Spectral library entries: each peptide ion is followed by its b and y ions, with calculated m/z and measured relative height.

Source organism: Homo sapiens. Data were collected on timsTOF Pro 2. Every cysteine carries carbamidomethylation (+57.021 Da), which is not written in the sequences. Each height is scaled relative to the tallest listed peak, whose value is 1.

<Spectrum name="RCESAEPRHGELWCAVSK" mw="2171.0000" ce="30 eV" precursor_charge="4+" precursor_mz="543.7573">
<mz>234.1448 317.1390 333.2133 375.6838 404.2504 432.2258 446.1816 493.7273 533.2137 562.2567 564.2810 590.7675 593.7873 604.2508 655.2888 711.8307 720.3643 733.2933 750.3604 784.8856 804.8704 820.4041 863.4444 863.9201 884.8857 920.4043 992.4870 1049.5084</mz>
<intensity>0.47 0.27 0.25 0.34 0.35 0.31 0.17 0.28 0.24 0.27 0.82 0.49 0.38 0.40 0.29 1.00 0.67 0.28 0.94 0.22 0.31 0.25 0.18 0.20 0.34 0.32 0.37 0.15</intensity>
<annotation>"y2" "b2" "y3" "y6 2+" "y4" "y7 2+" "b3" "b8 2+" "b4" "b9 2+" "y5" "b10 2+" "y10 2+" "b5" "b11 2+" "b12 2+" "y12 2+" "b6" "y6" "y13 2+" "b13 2+" "y14 2+" "y7" "y15 2+" "b14 2+" "b15 2+" "y8" "y9"</annotation>
</Spectrum>

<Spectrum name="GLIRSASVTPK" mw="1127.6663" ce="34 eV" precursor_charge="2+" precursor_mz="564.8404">
<mz>244.1656 345.2133 440.2980 444.2816 527.3300 598.3671 602.3508 685.3992 689.3828 784.4676 845.4839 885.5153</mz>
<intensity>0.22 0.23 0.23 0.12 0.27 0.36 0.15 0.05 0.17 0.54 0.15 1.00</intensity>
<annotation>"y2" "y3" "b4" "y4" "b5" "b6" "y6" "b7" "y7" "b8" "y8" "b9"</annotation>
</Spectrum>

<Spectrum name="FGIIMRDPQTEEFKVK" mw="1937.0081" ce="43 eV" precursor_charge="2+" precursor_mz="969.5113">
<mz>521.3446 833.4338 1058.5452 1105.5887 1288.6354</mz>
<intensity>0.77 0.38 1.00 0.37 0.58</intensity>
<annotation>"y4" "b7" "b9" "y9" "b11"</annotation>
</Spectrum>

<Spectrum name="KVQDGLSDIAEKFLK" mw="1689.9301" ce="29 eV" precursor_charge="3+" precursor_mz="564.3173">
<mz>228.1707 368.2236 407.2653 422.2140 424.7657 525.7951 528.2776 535.3602 610.8479 641.3617 664.4028 716.3776 728.3937 732.3907 735.4399 772.9196 781.9249 843.4207 848.5240 956.5048 963.5510 1027.5419 1050.5830 1156.5845</mz>
<intensity>0.37 0.59 0.36 0.73 0.69 0.45 0.62 0.60 0.61 0.34 0.45 0.28 0.50 0.69 0.21 0.06 0.48 1.00 0.22 0.30 0.54 0.23 0.22 0.17</intensity>
<annotation>"b2" "y6 2+" "y3" "b8 2+" "y7 2+" "y9 2+" "b5" "y4" "y11 2+" "b6" "y5" "b13 2+" "b7" "y13 2+" "y6" "b14 2+" "y14 2+" "b8" "y7" "b9" "y8" "b10" "y9" "b11"</annotation>
</Spectrum>

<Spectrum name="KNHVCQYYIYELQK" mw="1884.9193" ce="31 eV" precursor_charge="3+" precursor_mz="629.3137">
<mz>320.1552 380.2041 384.1845 388.2554 465.7162 478.7580 479.2725 517.2980 547.2478 603.7899 624.3190 639.3032 680.3614 704.3343 749.8428 767.3617 793.4454 806.3848 870.4141 930.4250 956.5088 1093.4884 1119.5721 1206.5724 1611.7625</mz>
<intensity>0.35 0.19 0.20 0.22 0.26 0.31 0.34 0.31 1.00 0.28 0.29 0.34 0.88 0.39 0.29 0.20 0.35 0.28 0.26 0.23 0.56 0.36 0.22 0.16 0.17</intensity>
<annotation>"b5 2+" "b3" "b6 2+" "y3" "b7 2+" "y7 2+" "b4" "y4" "b8 2+" "b9 2+" "y9 2+" "b5" "y5" "y10 2+" "b11 2+" "b6" "y6" "b12 2+" "b13 2+" "b7" "y7" "b8" "y8" "b9" "b12"</annotation>
</Spectrum>

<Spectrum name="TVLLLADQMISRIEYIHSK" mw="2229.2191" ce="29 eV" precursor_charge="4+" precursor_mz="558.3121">
<mz>314.2074 427.2915 566.8091 623.3511 647.3511 688.8714 726.4396 752.9007 776.3937 810.4141 845.9327 854.4982 902.4747 959.0168 1015.5588 1690.8582</mz>
<intensity>0.92 0.44 1.00 0.54 0.57 0.72 0.41 0.90 0.45 0.70 0.78 0.55 0.51 0.24 0.33 0.06</intensity>
<annotation>"b3" "b4" "y9 2+" "y10 2+" "y5" "y11 2+" "b7" "y12 2+" "y6" "y13 2+" "y14 2+" "b8" "y15 2+" "y16 2+" "y17 2+" "y14"</annotation>
</Spectrum>

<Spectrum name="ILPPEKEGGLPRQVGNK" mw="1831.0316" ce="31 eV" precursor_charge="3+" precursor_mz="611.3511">
<mz>417.2456 577.8174 706.3862 754.9126 798.4581 803.4390 859.9810 1025.5851</mz>
<intensity>0.52 0.48 0.57 0.29 0.52 1.00 0.38 0.41</intensity>
<annotation>"y4" "y11 2+" "y13 2+" "y14 2+" "y7" "y15 2+" "y16 2+" "y10"</annotation>
</Spectrum>

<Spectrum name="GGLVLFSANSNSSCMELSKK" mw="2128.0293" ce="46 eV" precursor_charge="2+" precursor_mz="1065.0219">
<mz>327.2027 440.2867 475.3239 587.3552 674.3872 946.4993 1270.5765 1689.7571</mz>
<intensity>1.00 0.44 0.50 0.79 0.38 0.48 0.50 0.65</intensity>
<annotation>"b4" "b5" "y4" "b6" "b7" "b10" "y11" "y15"</annotation>
</Spectrum>

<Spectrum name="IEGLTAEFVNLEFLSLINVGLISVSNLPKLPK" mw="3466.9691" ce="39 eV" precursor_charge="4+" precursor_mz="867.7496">
<mz>244.1656 300.1554 357.2496 413.2395 514.2872 582.3973 654.9161 683.4268 714.3668 732.9611 789.9825 809.5244 846.5245 861.4352 896.5564 903.0666 946.5826 960.5037 995.6248 1003.1246 1074.5466 1076.6588 1082.6569 1141.1802 1187.6306 1195.7408 1197.7222 1254.7437 1316.6732 1365.8464 1442.3334 1463.7417 1477.8519 1578.9578 1584.9177 1692.0419</mz>
<intensity>0.90 0.78 0.69 0.50 0.59 0.43 0.51 0.75 0.32 0.78 0.65 0.41 0.84 0.58 0.38 0.75 0.71 0.34 0.79 0.70 0.37 0.53 0.83 0.67 0.46 0.61 0.67 0.78 0.21 0.46 1.00 0.23 0.29 0.64 0.07 0.07</intensity>
<annotation>"y2" "b3" "y3" "b4" "b5" "y5" "y12 2+" "y13 2+" "b7" "y14 2+" "y15 2+" "y7" "y16 2+" "b8" "y8" "y17 2+" "y18 2+" "b9" "y9" "y19 2+" "b10" "y20 2+" "y10" "y21 2+" "b11" "y11" "y22 2+" "y23 2+" "b12" "y13" "y26 2+" "b13" "y27 2+" "y15" "y29 2+" "y16"</annotation>
</Spectrum>

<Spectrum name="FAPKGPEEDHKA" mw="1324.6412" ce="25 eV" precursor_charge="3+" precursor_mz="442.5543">
<mz>355.2088 470.2358 505.7487 554.2751 589.7936 599.2784 727.3774 825.3737 882.3952 1010.4902</mz>
<intensity>0.43 0.32 0.40 1.00 0.57 0.36 0.18 0.26 0.31 0.28</intensity>
<annotation>"y3" "y4" "y9 2+" "y10 2+" "y11 2+" "y5" "b7" "y7" "y8" "y9"</annotation>
</Spectrum>

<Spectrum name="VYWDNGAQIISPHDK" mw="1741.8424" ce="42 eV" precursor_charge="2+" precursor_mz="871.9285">
<mz>263.1390 449.2183 496.2514 564.2453 583.2834 696.3675 735.3097 806.3468 809.4516 934.4053 937.5101 1008.5472 1047.4894 1065.5687 1160.5735 1179.6117 1247.6055 1294.6385 1480.7179 1481.7172</mz>
<intensity>0.49 0.47 0.24 0.49 1.00 0.64 0.36 0.39 0.35 0.23 0.39 0.44 0.26 0.49 0.20 0.05 0.33 0.51 0.34 0.55</intensity>
<annotation>"b2" "b3" "y4" "b4" "y5" "y6" "b6" "b7" "y7" "b8" "y8" "y9" "b9" "y10" "b10" "y11" "b11" "y12" "y13" "b13"</annotation>
</Spectrum>